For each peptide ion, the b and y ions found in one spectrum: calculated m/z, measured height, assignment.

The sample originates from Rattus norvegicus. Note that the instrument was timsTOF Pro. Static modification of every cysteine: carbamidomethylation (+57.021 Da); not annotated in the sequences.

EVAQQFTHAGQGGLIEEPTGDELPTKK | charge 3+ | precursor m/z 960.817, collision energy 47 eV
473.308	54.5% "y4"
656.307	100.0% "b13++"
672.338	72.7% "y12++"
712.849	44.3% "b14++"
769.392	75.0% "b15++"
833.913	86.4% "b16++"
941.448	47.7% "b8"
946.961	58.0% "b18++"
970.502	81.8% "y19++"
988.531	77.3% "y9"
1012.485	36.4% "b9"
1085.584	75.0% "y10"
1089.556	50.0% "y21++"
1326.667	52.3% "y25++"

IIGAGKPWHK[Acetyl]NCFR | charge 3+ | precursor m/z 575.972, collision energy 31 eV
284.197	10.5% "b3"
452.216	12.7% "y6++"
482.218	10.2% "y3"
545.256	17.2% "y7++"
593.782	23.9% "y8++"
596.261	26.7% "y4"
657.830	16.5% "y9++"
686.341	22.6% "y10++"
721.859	15.5% "y11++"
750.370	100.0% "y12++"
766.366	12.1% "y5"
806.912	54.3% "y13++"
903.425	15.1% "y6"
1089.505	16.3% "y7"
1186.557	14.1% "y8"

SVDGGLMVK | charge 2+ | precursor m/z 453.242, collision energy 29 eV
246.181	30.3% "y2"
377.222	37.3% "y3"
490.306	42.8% "y4"
529.262	26.4% "b6"
547.327	31.3% "y5"
604.349	90.0% "y6"
660.302	20.4% "b7"
719.376	100.0% "y7"
818.444	15.4% "y8"

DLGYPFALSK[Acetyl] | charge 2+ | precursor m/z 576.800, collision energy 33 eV
286.140	51.0% "b3"
460.277	64.4% "y4"
607.345	23.1% "y5"
704.398	100.0% "y6"
867.461	43.3% "y7"
924.483	85.6% "y8"
964.477	68.3% "b9"

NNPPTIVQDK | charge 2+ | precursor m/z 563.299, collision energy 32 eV
229.093	35.8% "b2"
326.146	44.2% "b3"
489.267	5.3% "y4"
524.246	26.8% "b5"
602.351	28.4% "y5"
703.398	60.5% "y6"
800.451	100.0% "y7"
897.504	45.3% "y8"

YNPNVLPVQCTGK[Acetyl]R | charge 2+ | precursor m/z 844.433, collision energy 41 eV
278.114	28.7% "b2"
402.246	24.9% "y3"
489.209	32.1% "b4"
503.294	19.1% "y4"
588.278	74.2% "b5"
663.324	43.1% "y5"
701.362	46.9% "b6"
791.383	40.2% "y6"
798.414	26.8% "b7"
890.451	34.0% "y7"
897.483	10.0% "b8"
987.504	100.0% "y8"
1100.588	46.4% "y9"
1199.656	16.3% "y10"

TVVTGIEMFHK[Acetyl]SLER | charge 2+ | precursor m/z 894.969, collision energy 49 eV
201.123	33.3% "b2"
300.192	100.0% "b3"
401.239	36.4% "b4"
417.246	37.6% "y3"
458.261	34.6% "b5"
504.278	43.8% "y4"
571.345	18.5% "b6"
674.383	38.3% "y5"
700.388	42.6% "b7"
811.442	65.4% "y6"
831.428	32.7% "b8"
958.510	46.3% "y7"
978.496	40.7% "b9"
1089.551	48.8% "y8"
1218.594	51.2% "y9"
1285.661	21.6% "b11"
1331.678	18.5% "y10"
1388.699	60.5% "y11"
1489.747	13.0% "y12"
1588.815	29.0% "y13"

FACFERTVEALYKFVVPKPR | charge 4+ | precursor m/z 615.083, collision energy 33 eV
272.172	100.0% "y2"
421.766	86.3% "y7++"
497.319	69.2% "y4"
567.345	64.1% "y9++"
570.761	7.7% "b9++"
596.388	48.7% "y5"
606.279	47.0% "b10++"
659.406	56.4% "y11++"
695.456	48.7% "y6"
773.461	47.9% "y13++"
842.525	30.8% "y7"
881.935	72.7% "b14++"
912.403	26.5% "b7"
1133.683	35.0% "y9"
1211.551	35.0% "b10"

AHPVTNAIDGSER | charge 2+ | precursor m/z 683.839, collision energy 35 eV
209.103	74.2% "b2"
306.156	85.5% "b3"
405.224	100.0% "b4"
691.352	54.8% "b7"
962.454	90.3% "y9"
1061.522	67.7% "y10"
1063.517	80.7% "b11"
1158.575	58.1% "y11"

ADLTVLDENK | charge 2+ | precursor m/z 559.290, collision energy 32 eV
300.155	100.0% "b3"
505.225	63.9% "y4"
613.356	65.7% "b6"
618.309	23.1% "y5"
717.378	79.6% "y6"
818.425	22.2% "y7"
931.509	38.0% "y8"